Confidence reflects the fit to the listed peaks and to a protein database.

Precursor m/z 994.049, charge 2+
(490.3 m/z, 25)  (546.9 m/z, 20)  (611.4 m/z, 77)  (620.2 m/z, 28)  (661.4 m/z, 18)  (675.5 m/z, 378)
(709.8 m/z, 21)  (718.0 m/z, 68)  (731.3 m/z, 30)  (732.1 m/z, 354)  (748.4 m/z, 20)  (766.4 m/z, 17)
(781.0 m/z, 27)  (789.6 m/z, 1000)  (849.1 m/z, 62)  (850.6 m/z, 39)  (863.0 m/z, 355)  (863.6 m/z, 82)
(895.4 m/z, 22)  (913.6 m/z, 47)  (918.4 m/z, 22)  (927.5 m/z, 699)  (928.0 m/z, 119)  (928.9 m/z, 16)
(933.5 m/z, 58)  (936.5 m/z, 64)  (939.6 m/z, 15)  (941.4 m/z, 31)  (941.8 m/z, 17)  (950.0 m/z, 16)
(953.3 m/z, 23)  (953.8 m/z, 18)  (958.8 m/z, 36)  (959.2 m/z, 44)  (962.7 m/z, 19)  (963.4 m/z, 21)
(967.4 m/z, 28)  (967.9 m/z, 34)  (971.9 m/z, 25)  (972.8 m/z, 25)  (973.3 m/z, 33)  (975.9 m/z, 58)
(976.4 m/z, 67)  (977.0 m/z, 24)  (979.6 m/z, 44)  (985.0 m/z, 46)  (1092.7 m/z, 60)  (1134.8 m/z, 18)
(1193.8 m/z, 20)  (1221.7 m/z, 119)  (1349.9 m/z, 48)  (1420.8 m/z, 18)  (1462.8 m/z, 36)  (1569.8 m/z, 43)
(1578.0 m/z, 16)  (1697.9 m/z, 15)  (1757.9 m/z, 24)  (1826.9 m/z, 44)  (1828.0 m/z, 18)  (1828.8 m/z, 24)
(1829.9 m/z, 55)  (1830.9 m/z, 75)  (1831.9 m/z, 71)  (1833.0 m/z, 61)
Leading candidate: [TMTpro]-LK[TMTpro]ELEQIDFED (prob. 0.99)
Mods: a TMTpro tag on the N-terminus and a TMTpro tag on K2
Intensity explained: 65%
Bonds covered: 10 of 10
Protein: Small ribosomal subunit protein uS2 (rpsB, A0A291QG86)
Location: 114-124
Species: Streptomyces formicae
Measured neutral mass: 1986.083 Da
Specificity: one end was not made by the enzyme
Residues the ladder does not order: none
Peak annotations:
620.2	y5-H2O
675.5	b6 2+
732.1	b7 2+
789.6	b8 2+
850.6	b2
863.0	b9 2+
895.4	y7
927.5	b10 2+
979.6	b3
985.0	p-H2O 2+
1092.7	b4
1221.7	b5
1349.9	b6
1462.8	b7
1569.8	y10
1578.0	b8

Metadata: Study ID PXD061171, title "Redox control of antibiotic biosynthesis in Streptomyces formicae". Organism(s): Streptomyces formicae. Sample details: material: whole-cell biomass; medium: SFM agar; time: 5 days growth. The sample was digested using trypsin. Spectra were recorded on Orbitrap Eclipse using CID fragmentation. Low-resolution MS/MS; allow 0.5 m/z on fragment masses.